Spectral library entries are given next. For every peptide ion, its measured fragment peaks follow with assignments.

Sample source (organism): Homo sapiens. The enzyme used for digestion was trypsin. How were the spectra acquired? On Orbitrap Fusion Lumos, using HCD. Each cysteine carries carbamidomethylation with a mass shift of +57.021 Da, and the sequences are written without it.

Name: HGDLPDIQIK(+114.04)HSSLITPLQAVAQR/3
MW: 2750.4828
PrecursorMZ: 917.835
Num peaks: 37
178.215 999
195.088 215 b2
241.481 101
261.314 102
310.115 200 b3
321.641 106
423.201 395 b4
671.349 140
684.848 133 b11^2
728.369 337 b12^2
828.436 255 b14^2
828.932 391 b14^2 13C
876.431 200 b8
882.006 176 y15^2
882.517 632 y8
884.974 299 b15^2
911.841 234 precursor-H2O^3
912.155 458 precursor-NH3^3
926.993 160 b16-NH3^2
935.490 311 b16^2
983.563 575 y9
989.502 134 b9
1059.102 153 y18^2
1096.648 421 y10
1134.588 163
1165.157 496 y20^2
1165.654 832 y20^2 13C
1222.201 174
1279.722 158 y12-NH3
1296.770 201 y12
1297.754 185
1307.718 159 y23^2
1308.217 284 y23^2 13C
1383.796 391 y13
1520.845 174 y14
1599.135 133
1896.991 167
How sure: very strong